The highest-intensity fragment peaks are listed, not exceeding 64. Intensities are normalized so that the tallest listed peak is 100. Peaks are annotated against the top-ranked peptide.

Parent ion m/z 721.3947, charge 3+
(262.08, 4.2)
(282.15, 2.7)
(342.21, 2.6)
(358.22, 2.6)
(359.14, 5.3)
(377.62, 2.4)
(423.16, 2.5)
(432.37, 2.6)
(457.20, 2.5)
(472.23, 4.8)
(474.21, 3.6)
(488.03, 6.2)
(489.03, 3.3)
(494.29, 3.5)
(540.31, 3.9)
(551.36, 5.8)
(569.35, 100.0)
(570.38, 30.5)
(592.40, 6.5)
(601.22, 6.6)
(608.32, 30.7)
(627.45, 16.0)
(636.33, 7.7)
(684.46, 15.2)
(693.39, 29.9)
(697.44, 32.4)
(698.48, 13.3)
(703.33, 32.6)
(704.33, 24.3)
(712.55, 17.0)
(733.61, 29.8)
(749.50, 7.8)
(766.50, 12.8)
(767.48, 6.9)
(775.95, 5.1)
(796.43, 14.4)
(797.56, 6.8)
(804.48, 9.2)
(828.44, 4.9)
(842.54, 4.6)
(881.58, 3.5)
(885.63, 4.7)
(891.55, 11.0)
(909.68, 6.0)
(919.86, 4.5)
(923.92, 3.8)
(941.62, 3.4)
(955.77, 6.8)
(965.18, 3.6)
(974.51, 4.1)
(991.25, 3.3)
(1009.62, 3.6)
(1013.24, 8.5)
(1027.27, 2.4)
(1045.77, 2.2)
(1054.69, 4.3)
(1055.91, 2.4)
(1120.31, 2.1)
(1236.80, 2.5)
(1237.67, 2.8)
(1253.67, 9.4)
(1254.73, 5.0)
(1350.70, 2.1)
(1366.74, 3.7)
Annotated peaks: [(262.08, "y2"), (472.23, "y4"), (569.35, "y5"), (697.44, "y6"), (796.43, "y7"), (909.68, "y8"), (540.31, "b4"), (766.50, "b6"), (881.58, "b7"), (1009.62, "b8"), (1253.67, "b10"), (627.45, "b10^2"), (1366.74, "b11"), (733.61, "b12^2"), (358.22, "y3-NH3"), (551.36, "y5-H2O"), (891.55, "y8-H2O"), (282.15, "b2-NH3"), (749.50, "b6-NH3"), (570.38, "y5 13C"), (698.48, "y6 13C"), (767.48, "b6 13C"), (1254.73, "b10 13C")]
Assignment: (cam)-QILQILDQDELVQPPLDK (likely)

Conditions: Species: Saccharomyces cerevisiae. Conditions of this sample: material: Snf2-GFP affinity purification; extract: GFP nanobody pull-down, in-gel trypsin digest. Proteins were subjected to digestion with trypsin. Recorded on Orbitrap Fusion. The fragment scans are low resolution (about ±0.5 m/z).